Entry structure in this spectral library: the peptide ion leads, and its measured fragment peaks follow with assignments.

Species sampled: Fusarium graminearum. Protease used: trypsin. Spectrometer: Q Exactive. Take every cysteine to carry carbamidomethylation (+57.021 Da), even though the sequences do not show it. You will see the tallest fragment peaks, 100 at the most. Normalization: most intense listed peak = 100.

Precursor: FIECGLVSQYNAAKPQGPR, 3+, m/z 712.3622
- (147.077 3)
- (147.113 4)
- (171.113 6) "int(GL)"
- (173.092 2)
- (175.119 4) "y1"
- (178.053 2)
- (181.061 6)
- (185.166 2)
- (187.108 2) "int(VS)"
- (200.140 2) "int(AK)"
- (210.026 3)
- (210.088 4)
- (215.140 5) "int(IE-CO)"
- (216.098 7) "int(SQ)"
- (218.060 7) "int(CG)"
- (233.165 100) "a2"
- (234.146 2)
- (238.083 2)
- (243.134 3) "int(IE)"
- (254.150 3)
- (256.094 3)
- (261.133 2)
- (261.160 28) "b2"
- (262.085 2) "int(EC-CO)"
- (270.182 3) "int(GLV)"
- (272.071 5) "int(EC-H2O)"
- (272.171 4) "y2"
- (278.153 2)
- (290.081 6) "int(EC)"
- (303.149 4)
- (329.093 21) "int(ECG-H2O)"
- (329.193 6) "y3"
- (331.144 23) "int(CGL)"
- (347.103 11) "int(ECG)"
- (349.152 2) "int(YNA)"
- (389.146 2)
- (390.203 6) "b3"
- (402.218 3)
- (403.163 2) "int(IEC)"
- (414.181 15)
- (430.212 4) "int(CGLV)"
- (432.194 6)
- (438.240 4)
- (442.178 9)
- (457.255 2) "y4"
- (460.185 9) "int(IECG)"
- (469.762 5) "y9++"
- (476.177 2)
- (513.250 3)
- (531.262 2)
- (537.283 4) "y5-NH3"
- (541.246 4)
- (551.294 9) "y10++"
- (554.306 88) "y5"
- (559.256 2)
- (564.242 4)
- (606.812 4) "y11-NH3++"
- (615.326 7) "y11++"
- (628.280 3)
- (650.328 4) "y12-NH3++"
- (658.841 42) "y12++"
- (675.337 10)
- (682.401 18) "y6"
- (693.354 5)
- (699.860 2) "y13-NH3++"
- (708.376 34) "y13++"
- (720.338 4) "b6"
- (748.406 6)
- (753.440 24) "y7"
- (764.917 8) "y14++"
- (784.915 3) "y15-NH3++"
- (785.413 3) "y15-NH3++ isotope"
- (793.429 26) "y15++"
- (819.430 6)
- (824.477 21) "y8"
- (825.470 7)
- (865.432 2)
- (873.443 16) "y16++"
- (920.442 3)
- (921.486 4) "y9-NH3"
- (928.956 7) "y17-H2O++"
- (929.457 9) "y17-NH3++"
- (937.966 24) "y17++"
- (938.506 42)
- (939.525 13)
- (994.521 2)
- (1084.564 6) "y10-NH3"
- (1085.544 2)
- (1090.593 9)
- (1101.585 38) "y10"
- (1193.546 2)
- (1212.617 4) "y11-NH3"
- (1229.641 16) "y11"
- (1299.648 9) "y12-NH3"
- (1316.676 51) "y12"
- (1398.717 3) "y13-NH3"
- (1415.742 16) "y13"
- (1417.768 2)
- (1585.827 3)
- (1586.851 2)
Est. probability: 99%

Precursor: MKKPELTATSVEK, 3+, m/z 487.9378
- (101.071 8)
- (102.056 12) "Imm-E"
- (104.054 54) "Imm-M"
- (110.072 25)
- (119.050 5)
- (120.081 8)
- (127.087 6)
- (129.103 100) "y1-H2O"
- (130.050 4)
- (130.087 18) "y1-NH3"
- (136.076 48)
- (145.098 15)
- (147.113 25) "y1"
- (157.133 8)
- (158.093 4)
- (167.082 6)
- (173.092 9)
- (175.119 20)
- (185.129 7)
- (187.110 4)
- (187.145 9)
- (192.103 19)
- (197.129 5)
- (199.109 5)
- (202.084 5)
- (213.087 4)
- (215.140 7)
- (226.155 7)
- (227.103 14)
- (229.119 5)
- (237.124 8)
- (240.134 6)
- (247.108 12)
- (257.197 8)
- (258.146 27) "y2-H2O"
- (260.143 4) "b2"
- (265.119 29)
- (270.145 9)
- (275.102 4)
- (276.156 23) "y2"
- (286.143 34)
- (293.113 10)
- (295.068 28)
- (309.198 4)
- (312.183 5)
- (313.646 9)
- (330.678 4)
- (331.204 4)
- (335.150 11)
- (340.186 7) "int(PEL)"
- (341.184 8)
- (342.684 9)
- (350.215 13)
- (355.201 4) "b6-H2O++"
- (359.191 5) "y7-H2O++"
- (363.729 4)
- (375.227 13) "y3"
- (401.243 5)
- (417.199 4) "int(TSVE)"
- (420.219 5)
- (424.217 12)
- (434.220 31)
- (441.237 4) "int(PELT)"
- (447.736 8)
- (450.262 4) "b8++"
- (462.258 22) "y4"
- (463.255 4)
- (468.281 4) "int(KPEL)"
- (479.734 27)
- (482.269 4) "precursor-NH3+++"
- (497.249 4)
- (529.231 7)
- (537.786 6) "y10++"
- (559.315 4)
- (563.305 44) "y5"
- (571.277 41)
- (573.318 5)
- (596.385 13)
- (601.837 8) "y11++"
- (614.331 6) "b5"
- (616.336 5) "y6-H2O"
- (626.283 49)
- (634.343 38) "y6"
- (653.379 6)
- (660.347 6)
- (665.880 6) "y12++"
- (670.384 6)
- (684.364 24)
- (697.420 9)
- (717.378 10) "y7-H2O"
- (727.326 5)
- (735.391 32) "y7"
- (774.388 5)
- (810.437 4)
- (828.455 5) "b7"
- (848.468 7) "y8"
- (1056.556 5) "y10-H2O"
- (1067.432 5)
- (1074.566 21) "y10"
- (1076.560 5)
Est. probability: 99%

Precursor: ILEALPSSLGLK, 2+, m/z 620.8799
- (86.097 100) "Imm-L/I"
- (92.289 2)
- (101.072 2)
- (102.056 3) "Imm-E"
- (110.072 1)
- (120.081 6)
- (129.103 5) "y1-H2O"
- (130.087 3) "y1-NH3"
- (136.077 5)
- (143.119 1)
- (147.113 5) "y1"
- (155.082 1)
- (157.097 1) "int(PS-CO)"
- (157.134 1) "int(AL-CO)"
- (159.092 1)
- (167.082 1) "int(PS-H2O)"
- (173.093 1) "int(EA-CO)"
- (173.129 1) "int(SL-CO)"
- (175.120 2)
- (183.077 3) "int(EA-H2O)"
- (185.093 2) "int(PS)"
- (185.129 4) "int(AL)"
- (187.145 2)
- (199.181 70) "a2"
- (201.088 10) "int(EA)"
- (201.124 1) "int(SL)"
- (210.026 1)
- (213.124 2)
- (214.087 2)
- (215.140 6) "int(LE-CO)"
- (227.176 42) "b2"
- (243.134 12) "int(LE)"
- (244.167 1)
- (254.113 3) "int(PSS-H2O)"
- (258.145 3) "int(SLG)"
- (260.198 1) "y2"
- (268.166 1)
- (272.125 3) "int(PSS)"
- (295.240 2)
- (296.162 2) "int(LEA-H2O)"
- (298.213 4)
- (314.172 28) "int(LEA)"
- (317.219 10) "y3"
- (339.205 1)
- (351.214 9) "y7++"
- (356.219 13) "b3"
- (367.199 3)
- (381.251 2)
- (382.236 2)
- (385.210 3) "int(LPSS)"
- (399.263 6) "a4"
- (406.209 1)
- (409.247 1) "b4-H2O"
- (424.222 1)
- (427.257 18) "b4"
- (430.302 6) "y4"
- (442.230 4) "int(PSSLG)"
- (455.250 1)
- (495.320 2)
- (512.343 2)
- (517.336 5) "y5"
- (519.297 1)
- (527.325 5)
- (537.306 2)
- (555.315 7) "int(PSSLGL)"
- (573.328 2)
- (604.368 5) "y6"
- (626.353 1)
- (683.413 4) "y7-H2O"
- (698.377 1)
- (701.421 99) "y7"
- (755.394 2)
- (814.505 15) "y8"
- (814.647 1)
- (855.500 3)
- (868.477 2)
- (885.543 23) "y9"
- (940.584 1)
- (968.579 2)
- (996.579 6) "y10-H2O"
- (1014.586 40) "y10"
- (1096.634 1)
- (1127.672 5) "y11"
Est. probability: 99%

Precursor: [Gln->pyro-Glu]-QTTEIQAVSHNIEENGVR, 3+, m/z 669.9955
- (140.071 5)
- (143.118 8) "int(AV-CO)"
- (155.081 4)
- (165.077 6)
- (170.045 8)
- (171.113 5) "int(AV)"
- (175.120 20) "y1"
- (182.092 5)
- (185.093 7) "a2"
- (187.072 8)
- (195.076 20) "b2-H2O"
- (197.103 5) "int(SH-CO)"
- (197.129 7)
- (200.103 10) "int(QA)"
- (201.124 4)
- (203.103 8) "int(TT)"
- (213.087 31) "b2"
- (215.141 5)
- (225.099 26) "int(SH)"
- (231.098 46) "int(TE)"
- (242.150 17) "int(IQ)"
- (252.109 9) "int(HN)"
- (268.130 16)
- (278.114 26)
- (296.125 30) "b3-H2O"
- (299.171 9) "int(QAV)"
- (313.186 18) "int(IQA)"
- (314.135 21) "b3"
- (331.209 7) "y3"
- (339.141 10) "int(SHN)"
- (353.184 7)
- (377.193 4)
- (379.161 5)
- (381.142 5)
- (395.202 5) "int(AVSH)"
- (397.174 5)
- (407.156 57)
- (415.182 9) "a4"
- (424.223 7)
- (425.167 53) "b4-H2O"
- (443.179 56) "b4"
- (445.254 24) "y4"
- (462.758 6)
- (506.240 5)
- (509.248 8)
- (510.259 12)
- (525.753 5) "y9-NH3++"
- (526.253 8)
- (527.277 7)
- (528.269 9) "a5"
- (534.266 38) "y9++"
- (538.251 5) "b5-H2O"
- (556.264 17) "b5"
- (562.799 8)
- (568.779 6) "y10-H2O++"
- (569.273 9) "y10-NH3++"
- (574.297 33) "y5"
- (577.782 37) "y10++"
- (613.320 21)
- (618.306 5) "y11-H2O++"
- (618.808 10) "y11-NH3++"
- (620.284 8)
- (625.359 6)
- (627.318 21) "y11++"
- (637.307 4)
- (654.326 9) "y12-NH3++"
- (662.835 44) "y12++"
- (685.327 7) "y6-H2O"
- (703.339 79) "y6"
- (706.355 43)
- (709.348 11)
- (709.844 20)
- (713.325 8)
- (717.860 41)
- (718.355 100) "y13-NH3++"
- (726.862 21) "y13++"
- (727.365 26) "y13++ isotope"
- (733.365 9)
- (755.367 14)
- (765.888 6)
- (775.394 6)
- (783.407 31) "y14++"
- (783.906 38) "y14++ isotope"
- (816.423 47) "y7"
- (839.416 6) "y15-NH3++"
- (848.425 8)
- (913.438 9) "y8-NH3"
- (927.420 5)
- (930.466 93) "y8"
- (975.439 5)
- (1022.454 4)
- (1038.441 7)
- (1067.520 32) "y9"
- (1105.472 5)
- (1137.536 8) "y10-NH3"
- (1154.560 55) "y10"
- (1192.565 7) "b11"
- (1253.638 12) "y11"
- (1254.641 13) "y11 isotope"
- (1324.657 10) "y12"
Est. probability: 99%

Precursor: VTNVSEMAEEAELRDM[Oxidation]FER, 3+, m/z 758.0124
- (169.097 8)
- (171.113 3)
- (173.129 23) "a2"
- (175.120 17) "y1"
- (183.114 12) "b2-H2O"
- (186.124 28)
- (198.088 3)
- (201.086 3)
- (201.124 14) "b2"
- (210.026 4)
- (213.160 4)
- (214.119 11)
- (216.099 19)
- (217.082 6)
- (226.083 4)
- (229.131 5)
- (270.145 4)
- (297.126 3)
- (297.157 30) "b3-H2O"
- (299.137 3)
- (315.167 34) "b3"
- (348.123 3) "int(SEM)"
- (367.161 3)
- (369.214 3)
- (384.186 3)
- (385.172 3)
- (386.242 9) "a4"
- (414.236 6) "b4"
- (419.158 3) "int(SEMA)"
- (458.276 3)
- (459.742 6) "y7-CH4SO++"
- (491.742 3) "y7++"
- (492.245 6)
- (501.258 3)
- (534.269 17) "y4-CH4SO"
- (559.786 5) "y9-CH4SO++"
- (591.785 5) "y9++"
- (598.270 13) "y4"
- (624.308 4) "y10-CH4SO++"
- (649.295 3) "y5-CH4SO"
- (656.305 7) "y10++"
- (658.469 3)
- (665.799 3)
- (688.833 4)
- (689.325 3)
- (716.332 3)
- (720.827 6) "y11++"
- (724.346 15) "y12-CH4SO++"
- (739.356 3)
- (756.343 15) "y12++"
- (788.362 3)
- (789.865 23) "y13-CH4SO++"
- (821.864 32) "y13++"
- (845.377 4)
- (854.388 20) "y14-CH4SO++"
- (854.892 24) "y14-CH4SO++ isotope"
- (886.384 20) "y14++"
- (888.903 8)
- (897.904 100) "y15-CH4SO++"
- (901.454 3)
- (902.898 4) "b16-NH3++"
- (920.899 8) "y15-H2O++"
- (929.904 89) "y15++"
- (935.403 3)
- (938.927 4)
- (947.443 21) "y16-CH4SO++"
- (965.448 3) "y7-NH3"
- (979.437 18) "y16++"
- (979.939 25) "y16++ isotope"
- (984.924 3)
- (987.451 3)
- (995.949 6)
- (1004.461 47) "y17-CH4SO++"
- (1005.945 4)
- (1028.456 6)
- (1028.935 4)
- (1030.497 3)
- (1036.460 28) "y17++"
- (1036.961 40) "y17++ isotope"
- (1046.477 6)
- (1054.987 11) "y18-CH4SO++"
- (1055.487 21) "y18-CH4SO++ isotope"
- (1060.481 4)
- (1061.472 5)
- (1078.970 3)
- (1079.476 5)
- (1083.980 4)
- (1086.985 7) "y18++"
- (1087.480 17) "y18++ isotope"
- (1092.485 8)
- (1093.469 3)
- (1094.501 3) "y8-NH3"
- (1095.491 3)
- (1101.523 4)
- (1165.529 6) "y9-NH3"
- (1230.564 4)
- (1234.563 4)
- (1261.534 8)
- (1359.635 4)
- (1360.598 4)
Est. probability: 99%